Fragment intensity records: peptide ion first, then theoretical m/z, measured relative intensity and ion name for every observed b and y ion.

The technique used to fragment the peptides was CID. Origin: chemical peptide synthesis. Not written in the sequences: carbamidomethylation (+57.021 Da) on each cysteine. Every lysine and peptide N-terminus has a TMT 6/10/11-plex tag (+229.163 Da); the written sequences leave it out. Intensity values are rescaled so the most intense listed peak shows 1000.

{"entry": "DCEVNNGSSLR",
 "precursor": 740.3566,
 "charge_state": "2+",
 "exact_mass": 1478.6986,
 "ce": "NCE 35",
 "ions": [[288.203, 40, "y2"], [345.197, 570, "b1"], [375.235, 30, "y3"], [462.267, 50, "y4"], [505.228, 190, "b2"], [519.289, 180, "y5"], [633.331, 220, "y6"], [634.270, 1000, "b3"], [733.339, 290, "b4"], [747.374, 180, "y7"], [846.443, 710, "y8"], [847.382, 710, "b5"], [961.425, 300, "b6"], [975.485, 200, "y9"], [1018.446, 150, "b7"], [1105.478, 210, "b8"], [1135.516, 870, "y10"], [1192.510, 260, "b9"], [1305.594, 260, "b10"]]}

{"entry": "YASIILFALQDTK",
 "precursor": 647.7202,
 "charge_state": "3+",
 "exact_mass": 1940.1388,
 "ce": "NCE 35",
 "ions": [[360.708, 62, "y4^2"], [376.276, 1000, "y1"], [417.250, 94, "y5^2"], [464.271, 62, "b2"], [477.323, 406, "y2"], [526.303, 94, "y7^2"], [551.303, 156, "b3"], [582.845, 219, "y8^2"], [592.350, 531, "y3"], [639.387, 313, "y9^2"], [720.409, 281, "y4"], [774.964, 31, "y12^2"], [777.471, 125, "b5"], [833.493, 125, "y5"], [890.555, 156, "b6"], [1037.623, 94, "b7"], [1051.599, 281, "y7"], [1108.660, 125, "b8"], [1221.745, 31, "b9"]]}

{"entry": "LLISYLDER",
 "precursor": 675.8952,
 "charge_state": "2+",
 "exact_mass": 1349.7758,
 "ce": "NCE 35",
 "ions": [[304.162, 610, "y2"], [343.254, 100, "b1"], [456.338, 130, "b2"], [532.273, 10, "y4"], [569.422, 140, "b3"], [656.454, 70, "b4"], [695.336, 20, "y5"], [782.368, 90, "y6"], [819.518, 70, "b5"], [895.452, 90, "y7"], [932.602, 80, "b6"], [1008.536, 130, "y8"], [1047.629, 1000, "b7"], [1176.671, 70, "b8"]]}

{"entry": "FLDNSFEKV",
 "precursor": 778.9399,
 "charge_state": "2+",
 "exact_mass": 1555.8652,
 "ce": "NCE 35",
 "ions": [[376.231, 30, "y4^2"], [377.239, 160, "b1"], [475.344, 210, "y2"], [490.323, 150, "b2"], [590.824, 10, "y8^2"], [604.387, 110, "y3"], [605.350, 1000, "b3"], [719.393, 220, "b4"], [720.400, 690, "b8^2"], [751.455, 130, "y4"], [806.425, 50, "b5"], [838.487, 110, "y5"], [952.530, 910, "y6"], [953.493, 370, "b6"], [1067.557, 190, "y7"], [1082.536, 200, "b7"], [1180.641, 240, "y8"]]}

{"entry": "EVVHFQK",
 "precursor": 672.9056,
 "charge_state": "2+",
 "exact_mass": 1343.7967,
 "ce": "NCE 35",
 "ions": [[359.213, 550, "b1"], [376.276, 880, "y1"], [394.734, 80, "y4^2"], [421.242, 20, "b5^2"], [444.269, 40, "y5^2"], [458.281, 760, "b2"], [493.803, 70, "y6^2"], [504.334, 410, "y2"], [557.350, 900, "b3"], [651.403, 720, "y3"], [694.409, 440, "b4"], [788.462, 1000, "y4"], [841.477, 420, "b5"], [887.530, 530, "y5"], [969.536, 740, "b6"], [986.598, 340, "y6"]]}

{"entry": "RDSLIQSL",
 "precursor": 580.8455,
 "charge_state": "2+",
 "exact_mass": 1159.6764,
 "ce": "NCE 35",
 "ions": [[219.134, 69, "y2"], [347.193, 34, "y3"], [351.211, 69, "b4^2"], [386.271, 34, "b1"], [407.753, 207, "b5^2"], [460.277, 23, "y4"], [471.782, 1000, "b6^2"], [501.298, 552, "b2"], [515.298, 609, "b7^2"], [588.330, 23, "b3"], [660.393, 34, "y6"], [701.414, 103, "b4"], [814.498, 264, "b5"], [942.557, 172, "b6"], [1029.589, 11, "b7"]]}

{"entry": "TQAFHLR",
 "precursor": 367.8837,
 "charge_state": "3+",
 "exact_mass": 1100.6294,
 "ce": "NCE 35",
 "ions": [[175.119, 140, "y1"], [213.135, 320, "y3^2"], [286.669, 310, "y4^2"], [288.203, 420, "y2"], [322.187, 110, "y5^2"], [331.218, 90, "b1"], [386.217, 40, "y6^2"], [407.724, 270, "b5^2"], [425.262, 1000, "y3"], [459.276, 380, "b2"], [464.266, 90, "b6^2"], [530.314, 800, "b3"], [572.330, 290, "y4"], [643.367, 50, "y5"], [677.382, 230, "b4"]]}

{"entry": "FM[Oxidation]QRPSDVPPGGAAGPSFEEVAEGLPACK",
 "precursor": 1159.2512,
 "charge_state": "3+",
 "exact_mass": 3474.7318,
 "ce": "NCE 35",
 "ions": [[352.702, 10, "y4^2"], [376.276, 50, "y1"], [377.239, 20, "b1"], [536.306, 70, "y2"], [537.794, 10, "y8^2"], [554.276, 160, "b7^2"], [587.329, 20, "y9^2"], [603.811, 30, "b8^2"], [607.344, 30, "y3"], [652.333, 20, "b3"], [704.396, 1000, "y4"], [716.371, 30, "y11^2"], [729.374, 30, "b11^2"], [757.885, 20, "b12^2"], [793.403, 60, "b13^2"], [808.434, 40, "b4"], [817.480, 120, "y5"], [828.922, 50, "b14^2"], [857.433, 120, "b15^2"], [874.502, 380, "y6"], [881.948, 30, "y14^2"], [905.959, 20, "b16^2"], [910.458, 30, "y15^2"], [945.977, 40, "y16^2"], [949.475, 30, "b17^2"], [981.496, 30, "y17^2"], [992.518, 20, "b6"], [1003.544, 180, "y7"], [1010.006, 30, "y18^2"], [1023.009, 60, "b18^2"], [1038.517, 40, "y19^2"], [1074.582, 320, "y8"], [1087.043, 240, "y20^2"], [1107.545, 370, "b7"], [1135.570, 390, "y21^2"], [1173.650, 90, "y9"], [1185.104, 110, "y22^2"], [1201.586, 260, "b21^2"], [1206.614, 260, "b8"], [1237.105, 140, "b22^2"], [1242.618, 30, "y23^2"], [1286.134, 30, "y24^2"], [1301.626, 470, "b23^2"], [1302.693, 130, "y10"], [1303.667, 60, "b9"], [1330.137, 210, "b24^2"], [1334.660, 70, "y25^2"], [1386.679, 920, "b25^2"], [1400.719, 10, "b10"], [1412.710, 50, "y26^2"], [1431.735, 70, "y11"], [1435.205, 30, "b26^2"], [1457.741, 40, "b11"], [1470.724, 60, "b27^2"], [1476.740, 20, "y27^2"], [1550.257, 60, "y28^2"], [1550.739, 90, "b28^2"], [1578.803, 30, "y12"], [1585.799, 50, "b13"], [1656.837, 80, "b14"], [1665.836, 40, "y13"], [1713.858, 20, "b15"], [1762.888, 50, "y14"], [1819.910, 40, "y15"], [1890.947, 20, "y16"], [1961.984, 10, "y17"]]}

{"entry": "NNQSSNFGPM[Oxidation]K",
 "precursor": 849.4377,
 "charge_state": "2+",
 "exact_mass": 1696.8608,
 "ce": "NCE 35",
 "ions": [[344.213, 210, "b1"], [376.276, 790, "y1"], [412.731, 20, "y5^2"], [458.256, 310, "b2"], [523.311, 20, "y2"], [556.784, 450, "y8^2"], [586.315, 480, "b3"], [620.364, 360, "y3"], [673.347, 310, "b4"], [677.385, 760, "y4"], [760.379, 820, "b5"], [824.454, 420, "y5"], [874.422, 830, "b6"], [938.497, 170, "y6"], [1021.490, 1000, "b7"], [1025.529, 180, "y7"], [1078.511, 710, "b8"], [1112.561, 340, "y8"], [1175.564, 60, "b9"], [1240.619, 140, "y9"], [1322.600, 230, "b10"], [1354.662, 130, "y10"]]}

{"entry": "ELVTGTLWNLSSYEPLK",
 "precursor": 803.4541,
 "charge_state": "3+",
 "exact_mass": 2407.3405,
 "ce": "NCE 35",
 "ions": [[293.710, 50, "y3^2"], [358.231, 20, "y4^2"], [359.213, 20, "b1"], [376.276, 140, "y1"], [472.297, 40, "b2"], [489.360, 50, "y2"], [526.795, 30, "y7^2"], [571.365, 180, "b3"], [583.337, 10, "y8^2"], [586.413, 1000, "y3"], [640.358, 30, "y9^2"], [672.413, 50, "b4"], [715.455, 520, "y4"], [729.434, 40, "b5"], [733.398, 30, "y10^2"], [789.940, 60, "y11^2"], [830.482, 80, "b6"], [878.518, 180, "y5"], [943.566, 130, "b7"], [965.551, 80, "y6"], [969.033, 20, "y15^2"], [1025.575, 10, "y16^2"], [1052.583, 100, "y7"], [1129.646, 90, "b8"], [1165.667, 20, "y8"], [1243.688, 40, "b9"], [1279.710, 10, "y9"], [1356.772, 90, "b10"], [1443.804, 30, "b11"], [1530.837, 20, "b12"], [1822.943, 20, "b14"]]}